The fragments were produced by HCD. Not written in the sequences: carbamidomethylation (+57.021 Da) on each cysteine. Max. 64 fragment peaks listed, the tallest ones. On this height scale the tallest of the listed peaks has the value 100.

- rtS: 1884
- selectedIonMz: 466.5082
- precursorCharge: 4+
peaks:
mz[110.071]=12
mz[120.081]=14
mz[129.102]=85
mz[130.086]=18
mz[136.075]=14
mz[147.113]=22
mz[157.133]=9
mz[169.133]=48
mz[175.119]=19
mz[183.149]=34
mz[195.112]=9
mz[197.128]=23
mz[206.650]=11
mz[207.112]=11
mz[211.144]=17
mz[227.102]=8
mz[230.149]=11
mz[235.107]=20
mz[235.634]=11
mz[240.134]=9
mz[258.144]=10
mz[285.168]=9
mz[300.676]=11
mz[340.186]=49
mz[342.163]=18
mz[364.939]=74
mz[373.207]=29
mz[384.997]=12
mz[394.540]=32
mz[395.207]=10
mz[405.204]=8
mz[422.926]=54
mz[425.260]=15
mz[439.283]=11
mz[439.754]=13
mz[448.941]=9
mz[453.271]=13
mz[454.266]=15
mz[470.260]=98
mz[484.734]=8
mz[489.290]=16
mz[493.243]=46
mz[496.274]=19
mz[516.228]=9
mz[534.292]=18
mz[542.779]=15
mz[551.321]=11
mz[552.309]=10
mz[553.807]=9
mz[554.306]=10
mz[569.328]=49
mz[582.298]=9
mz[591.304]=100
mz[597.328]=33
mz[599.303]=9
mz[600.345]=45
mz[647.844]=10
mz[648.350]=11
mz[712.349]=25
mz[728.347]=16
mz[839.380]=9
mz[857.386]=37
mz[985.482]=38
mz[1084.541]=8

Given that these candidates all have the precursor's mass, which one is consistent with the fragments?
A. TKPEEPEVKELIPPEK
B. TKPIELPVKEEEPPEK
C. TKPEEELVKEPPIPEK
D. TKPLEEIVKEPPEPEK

B, TKPIELPVKEEEPPEK. Matched ions (b and y): 5 for A, 17 for B, 4 for C and 7 for D.

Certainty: 0.99
What each peak is: 129.10: y1-H2O | 130.09: y1-NH3 | 147.11: y1 | 169.13: PV-CO internal | 183.15: PI-CO internal | 195.11: PP internal | 197.13: PV internal | 211.14: PI internal | 227.10: EP internal | 230.15: b2 | 235.63: y4++ | 258.14: y2-H2O | 285.17: b5++ | 340.19: PIE internal | 373.21: y3 | 394.54: y10+++ | 453.27: PIEL internal | 454.27: PVKE internal | 470.26: y4 | 484.73: y8-NH3++ | 493.24: y8++ | 516.23: KEEE internal | 542.78: y9++ | 551.32: b5-H2O | 569.33: b5 | 582.30: y10-H2O++ | 591.30: y10++ | 599.30: y5 | 647.84: y11++ | 648.35: y11++ iso1 | 712.35: PVKEEE internal | 728.35: y6 | 839.38: y7-H2O | 857.39: y7 | 985.48: y8 | 1084.54: y9